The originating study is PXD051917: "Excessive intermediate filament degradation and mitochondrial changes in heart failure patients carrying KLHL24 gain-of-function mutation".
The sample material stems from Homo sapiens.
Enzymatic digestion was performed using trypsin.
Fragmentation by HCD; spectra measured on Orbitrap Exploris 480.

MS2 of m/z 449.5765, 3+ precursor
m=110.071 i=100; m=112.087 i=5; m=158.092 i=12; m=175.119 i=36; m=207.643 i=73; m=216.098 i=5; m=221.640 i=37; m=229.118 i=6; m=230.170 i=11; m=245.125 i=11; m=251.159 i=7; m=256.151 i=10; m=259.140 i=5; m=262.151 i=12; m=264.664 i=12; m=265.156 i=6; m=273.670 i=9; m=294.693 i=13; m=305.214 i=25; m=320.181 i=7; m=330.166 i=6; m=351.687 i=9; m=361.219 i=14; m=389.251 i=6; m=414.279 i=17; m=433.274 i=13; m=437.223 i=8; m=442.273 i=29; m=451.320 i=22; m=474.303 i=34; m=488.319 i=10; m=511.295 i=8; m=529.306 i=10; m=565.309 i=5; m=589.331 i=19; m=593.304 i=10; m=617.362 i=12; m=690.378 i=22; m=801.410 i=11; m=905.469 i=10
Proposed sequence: [TMTpro]-QC[Carbamidomethyl]HEVLTR
Chance of being right: 99%
Competing matches: none in contention
Mods: a TMTpro tag on the N-terminus and carbamidomethylation on C2 | Formula: C50[13C]7H96N16[15N]2O17S | Mass error: -1.5 ppm | Share of listed intensity explained: 35% | Cleavages seen: 6 of 7 | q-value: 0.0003 | Source protein: Abscission/NoCut checkpoint regulator (ZFYVE19, Q96K21) | Residues: 127-134 | Organism: Homo sapiens | Precursor neutral mass: 1345.708 Da
Peak annotations:
| m/z | ion |
|---|---|
| 110.071 | imm(H) |
| 175.119 | y1 |
| 305.214 | intact tag |
| 433.274 | b1 |
| 617.362 | y5 |
| 158.092 | y1-NH3 |
| 488.319 | y4 |
| 593.304 | b2 |
| 389.251 | y3 |
| 565.309 | a2 |
| 259.140 | y2-NH3 |
| 112.087 | imm(R-NH3) |
Probable co-eluting peptide: [TMTpro]-HSQTDLVSR (3+), giving y2 262.151, y3 361.219, y4 474.303, b2 529.306, y5 589.331, y6 690.378, y8 905.469